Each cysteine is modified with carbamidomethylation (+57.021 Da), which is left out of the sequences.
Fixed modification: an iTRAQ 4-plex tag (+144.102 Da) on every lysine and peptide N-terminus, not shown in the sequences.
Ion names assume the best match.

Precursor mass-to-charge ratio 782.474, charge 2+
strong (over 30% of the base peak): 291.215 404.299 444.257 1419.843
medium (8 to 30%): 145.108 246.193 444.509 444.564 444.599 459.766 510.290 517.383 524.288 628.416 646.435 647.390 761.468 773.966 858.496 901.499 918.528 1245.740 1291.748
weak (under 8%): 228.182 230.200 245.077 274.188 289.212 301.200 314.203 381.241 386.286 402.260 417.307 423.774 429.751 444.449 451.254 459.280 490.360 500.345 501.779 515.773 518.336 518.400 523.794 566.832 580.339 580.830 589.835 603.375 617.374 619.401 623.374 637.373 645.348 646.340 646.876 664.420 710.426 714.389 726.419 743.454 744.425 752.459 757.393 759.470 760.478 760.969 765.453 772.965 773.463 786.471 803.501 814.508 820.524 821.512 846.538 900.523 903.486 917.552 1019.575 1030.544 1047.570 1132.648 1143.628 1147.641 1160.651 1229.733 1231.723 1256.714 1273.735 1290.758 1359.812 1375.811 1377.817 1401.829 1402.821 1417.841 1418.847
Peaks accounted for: {"291.215": "y1+ +K", "404.299": "y2+ +L", "517.383": "y3+ +L", "646.435": "y4+ +E", "917.552": "y6+ +RD", "459.280": "y6++", "523.794": "y7++ +E", "1147.641": "y8+ +T", "417.307": "b1+ +K", "647.390": "b3+ +TE", "803.501": "b4+ +R", "402.260": "b4++", "918.528": "b5+ +D", "459.766": "b5++", "1047.570": "b6+ +E", "524.288": "b6++", "1160.651": "b7+ +L", "580.830": "b7++", "1273.735": "b8+ +L", "637.373": "b8++", "274.188": "y1-NH3+", "386.286": "y2-H2O+", "628.416": "y4-H2O+", "743.454": "y5-H2O+", "744.425": "y5-NH3+", "500.345": "b2-H2O+", "786.471": "b4-NH3+", "900.523": "b5-H2O+", "901.499": "b5-NH3+", "451.254": "b5-NH3++", "1030.544": "b6-NH3+", "515.773": "b6-NH3++", "1143.628": "b7-NH3+", "1256.714": "b8-NH3+", "490.360": "a2+", "619.401": "a3+", "1019.575": "a6+", "1132.648": "a7+", "1245.740": "a8+", "773.463": "parent-H2O++", "773.966": "parent-NH3++", "245.077": "internal-DE", "145.108": "whole tag"}
Best match: KTERDELLK (almost certain, 99%)
Elemental formula: C60[13C]9H122N17[15N]3O20; Explained intensity: 53%; Bonds covered: 8 of 8; Protein's organism: Homo sapiens; Order not fixed by the main ion series: none

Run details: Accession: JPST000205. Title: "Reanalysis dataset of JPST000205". Organism(s): Homo sapiens. iTRAQ 4-plex labelled peptides from HCT116 clones, SCX fractionation, reversed-phase LC-MS/MS on LTQ Orbitrap Velos with HCD (and CID) fragmentation. The protein sample was treated with trypsin for digestion. Instrument used: LTQ Orbitrap Velos.